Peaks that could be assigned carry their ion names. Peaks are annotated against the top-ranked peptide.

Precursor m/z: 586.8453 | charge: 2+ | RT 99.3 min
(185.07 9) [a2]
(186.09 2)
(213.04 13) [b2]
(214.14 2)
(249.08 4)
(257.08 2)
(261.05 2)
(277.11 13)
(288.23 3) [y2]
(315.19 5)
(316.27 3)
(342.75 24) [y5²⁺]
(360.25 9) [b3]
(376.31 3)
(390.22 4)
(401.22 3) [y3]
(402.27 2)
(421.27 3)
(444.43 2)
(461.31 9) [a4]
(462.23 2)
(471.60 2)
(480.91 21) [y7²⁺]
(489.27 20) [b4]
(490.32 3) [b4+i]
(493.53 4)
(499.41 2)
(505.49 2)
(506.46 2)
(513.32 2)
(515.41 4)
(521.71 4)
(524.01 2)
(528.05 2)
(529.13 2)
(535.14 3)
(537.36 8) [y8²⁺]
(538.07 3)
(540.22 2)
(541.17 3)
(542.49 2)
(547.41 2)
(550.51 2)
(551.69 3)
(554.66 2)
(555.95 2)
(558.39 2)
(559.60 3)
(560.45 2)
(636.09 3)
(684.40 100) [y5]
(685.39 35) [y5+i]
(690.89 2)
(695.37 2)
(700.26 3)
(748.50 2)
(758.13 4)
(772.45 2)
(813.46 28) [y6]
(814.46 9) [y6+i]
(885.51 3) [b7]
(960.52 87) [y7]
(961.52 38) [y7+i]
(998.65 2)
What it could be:
- VLFEPWIIR | confident, 99%
Mods: none; Theoretical neutral mass: 1171.6754 Da; Error: +0.6 ppm; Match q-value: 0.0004; From protein: DNA-directed RNA polymerase subunit beta' (rpoC, Q5ZZS2); Neutral mass: 1171.676 Da; Order not fixed by the main ion series: P5-W6, I8-R9

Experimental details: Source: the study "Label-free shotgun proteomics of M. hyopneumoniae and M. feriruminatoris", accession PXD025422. Organisms in this study: Mesomycoplasma hyopneumoniae 232 and Mycoplasma feriruminatoris. Washed cell pellets lysed in urea or SDS (FASP) buffer, reduced, alkylated, digested with Lys-C then trypsin, C18 desalted; nanoLC C18 120 min gradient on LTQ-Orbitrap Velos Pro, positive DDA top-20 CID. Proteolysis was carried out with trypsin. MS/MS on LTQ Orbitrap Velos, fragmentation by CID. Expect fragment mass errors of up to 0.5 m/z.